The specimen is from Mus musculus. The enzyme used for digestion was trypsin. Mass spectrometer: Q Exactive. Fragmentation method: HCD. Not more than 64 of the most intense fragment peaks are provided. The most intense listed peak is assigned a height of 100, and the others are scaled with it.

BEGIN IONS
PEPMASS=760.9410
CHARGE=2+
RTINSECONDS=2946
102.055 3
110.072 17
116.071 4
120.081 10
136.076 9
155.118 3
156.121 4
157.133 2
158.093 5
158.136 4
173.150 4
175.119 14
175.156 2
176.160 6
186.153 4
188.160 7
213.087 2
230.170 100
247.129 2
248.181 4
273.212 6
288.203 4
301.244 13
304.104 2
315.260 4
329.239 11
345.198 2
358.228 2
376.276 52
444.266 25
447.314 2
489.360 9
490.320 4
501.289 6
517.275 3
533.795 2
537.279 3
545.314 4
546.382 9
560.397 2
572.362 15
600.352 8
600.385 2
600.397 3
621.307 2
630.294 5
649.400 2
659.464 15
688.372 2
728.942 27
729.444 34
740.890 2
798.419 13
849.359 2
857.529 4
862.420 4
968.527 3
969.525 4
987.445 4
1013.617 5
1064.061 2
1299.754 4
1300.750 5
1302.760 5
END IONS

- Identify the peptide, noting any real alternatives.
  [TMT6plex]-VDGVM[Oxidation]DLGIK[TMT6plex] [firm]

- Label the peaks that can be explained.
  230.170 = cleaved tag; 376.276 = y1; 729.444 = precursor-CH4SO++ iso1; 728.942 = precursor-CH4SO++; 444.266 = b2; 659.464 = y4; 572.362 = a4; 798.419 = b6-CH4SO; 301.244 = a1; 329.239 = b1; 546.382 = y3; 489.360 = y2; 600.352 = b4; 501.289 = b3; 1013.617 = y8-CH4SO; 862.420 = b6; 857.529 = y6-CH4SO; 968.527 = b8-CH4SO

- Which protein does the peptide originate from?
  Complement component C8 beta chain (C8b, Q8BH35), residues 259 to 268 (not unique: other genes encoding it, 1).

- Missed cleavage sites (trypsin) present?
  No, none.